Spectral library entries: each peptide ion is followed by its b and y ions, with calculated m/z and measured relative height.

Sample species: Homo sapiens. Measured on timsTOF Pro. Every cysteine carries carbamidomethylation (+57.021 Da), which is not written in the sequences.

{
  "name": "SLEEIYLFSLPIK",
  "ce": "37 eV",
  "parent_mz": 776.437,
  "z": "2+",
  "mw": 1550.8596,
  "peak_list": [
  {"mz": 330.166, "I": 57, "ion": "b3"},
  {"mz": 357.250, "I": 68, "ion": "y3"},
  {"mz": 459.209, "I": 44, "ion": "b4"},
  {"mz": 470.334, "I": 34, "ion": "y4"},
  {"mz": 557.366, "I": 54, "ion": "y5"},
  {"mz": 572.293, "I": 36, "ion": "b5"},
  {"mz": 704.434, "I": 60, "ion": "y6"},
  {"mz": 735.356, "I": 33, "ion": "b6"},
  {"mz": 817.518, "I": 55, "ion": "y7"},
  {"mz": 848.440, "I": 24, "ion": "b7"},
  {"mz": 980.582, "I": 100, "ion": "y8"},
  {"mz": 1093.666, "I": 8, "ion": "y9"},
  {"mz": 1222.708, "I": 42, "ion": "y10"},
  {"mz": 1292.677, "I": 35, "ion": "b11"},
  {"mz": 1351.751, "I": 19, "ion": "y11"}
]
}

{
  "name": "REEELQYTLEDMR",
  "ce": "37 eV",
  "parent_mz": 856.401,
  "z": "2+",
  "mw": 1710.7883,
  "peak_list": [
  {"mz": 306.159, "I": 100, "ion": "y2"},
  {"mz": 415.194, "I": 24, "ion": "b3"},
  {"mz": 544.236, "I": 59, "ion": "b4"},
  {"mz": 657.320, "I": 23, "ion": "b5"},
  {"mz": 1291.616, "I": 35, "ion": "b10"},
  {"mz": 1297.609, "I": 24, "ion": "y10"},
  {"mz": 1406.643, "I": 38, "ion": "b11"}
]
}

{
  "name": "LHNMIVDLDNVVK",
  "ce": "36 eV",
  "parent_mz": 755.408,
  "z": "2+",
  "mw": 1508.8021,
  "peak_list": [
  {"mz": 365.193, "I": 52, "ion": "b3"},
  {"mz": 459.293, "I": 56, "ion": "y4"},
  {"mz": 496.234, "I": 69, "ion": "b4"},
  {"mz": 574.320, "I": 22, "ion": "y5"},
  {"mz": 609.318, "I": 41, "ion": "b5"},
  {"mz": 687.404, "I": 10, "ion": "y6"},
  {"mz": 708.386, "I": 100, "ion": "b6"},
  {"mz": 802.430, "I": 20, "ion": "y7"},
  {"mz": 901.499, "I": 10, "ion": "y8"},
  {"mz": 936.497, "I": 35, "ion": "b8"},
  {"mz": 1014.583, "I": 10, "ion": "y9"},
  {"mz": 1051.524, "I": 36, "ion": "b9"},
  {"mz": 1145.623, "I": 46, "ion": "y10"},
  {"mz": 1259.666, "I": 67, "ion": "y11"}
]
}

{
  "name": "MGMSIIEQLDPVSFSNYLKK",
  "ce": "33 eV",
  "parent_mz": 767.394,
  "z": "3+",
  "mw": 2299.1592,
  "peak_list": [
  {"mz": 543.303, "I": 65, "ion": "y9^2"},
  {"mz": 591.830, "I": 49, "ion": "y10^2"},
  {"mz": 633.310, "I": 27, "ion": "b6"},
  {"mz": 649.343, "I": 80, "ion": "y11^2"},
  {"mz": 769.914, "I": 69, "ion": "y13^2"},
  {"mz": 890.411, "I": 9, "ion": "b8"},
  {"mz": 890.978, "I": 38, "ion": "y15^2"},
  {"mz": 947.520, "I": 42, "ion": "y16^2"},
  {"mz": 986.531, "I": 22, "ion": "y8"},
  {"mz": 1085.067, "I": 19, "ion": "y19^2"},
  {"mz": 1085.599, "I": 100, "ion": "y9"},
  {"mz": 1118.522, "I": 32, "ion": "b10"},
  {"mz": 1182.652, "I": 46, "ion": "y10"},
  {"mz": 1410.763, "I": 20, "ion": "y12"}
]
}